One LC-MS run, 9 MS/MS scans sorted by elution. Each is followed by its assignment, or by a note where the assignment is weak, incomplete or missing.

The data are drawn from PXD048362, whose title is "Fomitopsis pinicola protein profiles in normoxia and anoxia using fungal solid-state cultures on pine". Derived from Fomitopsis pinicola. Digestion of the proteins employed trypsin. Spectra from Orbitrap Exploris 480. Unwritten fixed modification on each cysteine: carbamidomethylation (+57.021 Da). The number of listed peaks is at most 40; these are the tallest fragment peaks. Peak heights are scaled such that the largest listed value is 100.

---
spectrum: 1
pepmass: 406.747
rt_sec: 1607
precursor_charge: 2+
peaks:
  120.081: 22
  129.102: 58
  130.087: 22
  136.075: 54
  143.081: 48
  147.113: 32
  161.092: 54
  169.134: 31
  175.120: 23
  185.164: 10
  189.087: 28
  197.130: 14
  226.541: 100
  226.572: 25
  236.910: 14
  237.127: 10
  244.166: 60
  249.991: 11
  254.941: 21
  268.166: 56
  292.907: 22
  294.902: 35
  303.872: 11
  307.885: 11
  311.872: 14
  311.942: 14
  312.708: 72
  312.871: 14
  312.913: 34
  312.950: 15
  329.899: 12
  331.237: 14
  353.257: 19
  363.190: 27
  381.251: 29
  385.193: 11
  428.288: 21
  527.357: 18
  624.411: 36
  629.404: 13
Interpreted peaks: {"129.102": "y_1-H2O", "130.087": "y_1-NH3", "147.113": "y_1", "161.092": "a_2", "189.087": "b_2", "244.166": "y_2", "268.166": "internal-PVA", "312.708": "y_6 2+", "381.251": "internal-PVAL", "428.288": "y_4", "527.357": "y_5", "624.411": "y_6"}
Best candidate: STPVALPK
Probability: 0.99
Calculated monoisotopic mass: 811.4804 Da; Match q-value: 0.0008

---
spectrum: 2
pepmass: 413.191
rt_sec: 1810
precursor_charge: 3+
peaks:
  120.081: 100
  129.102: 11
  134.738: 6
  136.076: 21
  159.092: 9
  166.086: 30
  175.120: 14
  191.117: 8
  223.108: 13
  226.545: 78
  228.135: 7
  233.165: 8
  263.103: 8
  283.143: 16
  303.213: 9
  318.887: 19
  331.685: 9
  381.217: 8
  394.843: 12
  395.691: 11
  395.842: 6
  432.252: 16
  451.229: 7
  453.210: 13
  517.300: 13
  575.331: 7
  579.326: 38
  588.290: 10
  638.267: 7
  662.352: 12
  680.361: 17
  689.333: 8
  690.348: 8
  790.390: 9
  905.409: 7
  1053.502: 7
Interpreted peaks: {"120.081": "F immonium", "175.120": "y_1", "395.691": "y_6 2+", "451.229": "y_3", "453.210": "y_7 2+", "588.290": "y_4", "689.333": "y_5", "790.390": "y_6", "905.409": "y_7"}
Best candidate: GGAFDTTHFER
Probability: 0.99
Calculated monoisotopic mass: 1236.5523 Da; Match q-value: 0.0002

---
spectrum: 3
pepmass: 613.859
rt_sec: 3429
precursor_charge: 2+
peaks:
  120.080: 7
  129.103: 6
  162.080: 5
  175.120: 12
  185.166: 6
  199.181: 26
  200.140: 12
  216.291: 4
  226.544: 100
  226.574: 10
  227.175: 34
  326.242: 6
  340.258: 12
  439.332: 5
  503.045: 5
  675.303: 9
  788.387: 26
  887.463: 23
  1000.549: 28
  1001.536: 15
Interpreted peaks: {"175.120": "y_1", "199.181": "a_2", "227.175": "b_2", "340.258": "b_3", "887.463": "y_9", "1000.549": "y_10"}
Best candidate: LLLEGPTATGVR
Probability: 0.90
Calculated monoisotopic mass: 1225.7030 Da; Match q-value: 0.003

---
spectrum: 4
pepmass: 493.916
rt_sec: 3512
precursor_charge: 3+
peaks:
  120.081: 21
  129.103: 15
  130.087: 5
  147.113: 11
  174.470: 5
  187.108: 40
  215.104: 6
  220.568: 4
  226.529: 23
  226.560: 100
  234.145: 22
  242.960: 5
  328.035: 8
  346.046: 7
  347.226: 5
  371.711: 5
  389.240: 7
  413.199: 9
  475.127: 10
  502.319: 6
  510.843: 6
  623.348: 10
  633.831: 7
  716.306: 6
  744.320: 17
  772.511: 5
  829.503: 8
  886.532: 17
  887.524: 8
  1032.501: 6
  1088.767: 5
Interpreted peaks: {"120.081": "F immonium", "129.103": "y_1-H2O", "130.087": "y_1-NH3", "147.113": "y_1", "187.108": "a_2", "215.104": "b_2", "234.145": "y_2", "347.226": "y_3", "623.348": "y_5", "744.320": "b_6"}
Best candidate: DVERDEIEFLSK
Probability: 0.99
Calculated monoisotopic mass: 1478.7253 Da; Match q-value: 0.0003

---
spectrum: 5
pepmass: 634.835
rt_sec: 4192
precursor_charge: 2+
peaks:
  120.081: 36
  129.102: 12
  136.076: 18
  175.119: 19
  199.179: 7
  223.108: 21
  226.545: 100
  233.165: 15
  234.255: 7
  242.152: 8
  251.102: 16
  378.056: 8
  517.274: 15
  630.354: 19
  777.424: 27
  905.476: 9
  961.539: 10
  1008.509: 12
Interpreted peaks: {"120.081": "F immonium", "136.076": "Y immonium", "175.119": "y_1", "223.108": "a_2", "251.102": "b_2", "517.274": "y_5", "630.354": "y_6", "777.424": "y_7", "905.476": "y_8"}
Best candidate: SYLQFITGSPR
Probability: 0.99
Calculated monoisotopic mass: 1267.6561 Da; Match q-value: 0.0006

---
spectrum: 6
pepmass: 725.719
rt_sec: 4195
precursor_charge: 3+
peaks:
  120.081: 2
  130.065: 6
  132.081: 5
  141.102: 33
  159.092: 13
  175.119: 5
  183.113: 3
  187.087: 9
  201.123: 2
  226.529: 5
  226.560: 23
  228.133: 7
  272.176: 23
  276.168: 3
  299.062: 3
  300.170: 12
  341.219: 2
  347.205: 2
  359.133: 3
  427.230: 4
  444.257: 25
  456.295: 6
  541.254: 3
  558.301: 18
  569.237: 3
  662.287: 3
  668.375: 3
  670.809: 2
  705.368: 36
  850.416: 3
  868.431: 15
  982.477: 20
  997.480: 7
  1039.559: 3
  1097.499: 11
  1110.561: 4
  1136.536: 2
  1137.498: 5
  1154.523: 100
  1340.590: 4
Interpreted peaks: {"175.119": "y_1", "456.295": "y_4", "668.375": "y_6", "1039.559": "y_10"}
Best candidate: HTIEEVNTVISGINPDPALR
Probability: 0.60
Another precursor seems to contribute: GAVLLFTASEVESK, charge 2, m/z 725.89; its peaks: b_3 228.133, b_4 341.219, y_8 850.416, y_9 997.480, y_10 1110.561

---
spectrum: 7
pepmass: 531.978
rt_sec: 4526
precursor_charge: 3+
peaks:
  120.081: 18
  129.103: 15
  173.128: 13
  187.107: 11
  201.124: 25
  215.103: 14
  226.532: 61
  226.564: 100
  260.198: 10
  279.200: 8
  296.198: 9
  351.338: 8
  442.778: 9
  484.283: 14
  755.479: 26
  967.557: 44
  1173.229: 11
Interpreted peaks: {"129.103": "y_1-H2O", "187.107": "a_2", "215.103": "b_2", "260.198": "y_2", "484.283": "y_8 2+", "755.479": "y_6", "967.557": "y_8"}
Best candidate: VDLSLVPDIRPELK
Probability: 0.90
Calculated monoisotopic mass: 1592.9138 Da; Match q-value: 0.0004

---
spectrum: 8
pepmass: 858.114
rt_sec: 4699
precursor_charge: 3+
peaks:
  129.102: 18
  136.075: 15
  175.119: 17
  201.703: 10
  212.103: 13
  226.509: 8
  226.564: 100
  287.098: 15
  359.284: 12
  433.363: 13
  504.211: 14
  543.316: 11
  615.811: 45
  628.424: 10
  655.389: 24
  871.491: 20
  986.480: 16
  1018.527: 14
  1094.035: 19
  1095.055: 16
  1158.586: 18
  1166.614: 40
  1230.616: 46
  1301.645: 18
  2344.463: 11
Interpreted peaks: {"136.075": "Y immonium", "175.119": "y_1", "212.103": "internal-PN", "615.811": "y_10 2+", "628.424": "y_5", "655.389": "b_6", "871.491": "y_7", "1018.527": "y_8", "1158.586": "b_10", "1166.614": "y_10-CH4SO", "1230.616": "y_10", "1301.645": "y_11"}
Best candidate: AKGWIVPNYELAPDM[+15.9949]QDVQILR
Probability: 0.90
Calculated monoisotopic mass: 2571.3155 Da; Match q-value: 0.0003

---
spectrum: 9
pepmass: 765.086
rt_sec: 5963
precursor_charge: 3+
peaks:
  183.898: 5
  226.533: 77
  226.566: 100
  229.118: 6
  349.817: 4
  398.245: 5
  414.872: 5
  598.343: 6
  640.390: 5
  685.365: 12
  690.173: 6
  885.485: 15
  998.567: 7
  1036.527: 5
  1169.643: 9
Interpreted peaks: {"398.245": "b_5", "598.343": "y_4", "685.365": "y_5", "885.485": "y_7", "998.567": "y_8"}
Best candidate: IGGAVLDQIDELALSLSFLYR
Probability: 0.90
Calculated monoisotopic mass: 2292.2365 Da; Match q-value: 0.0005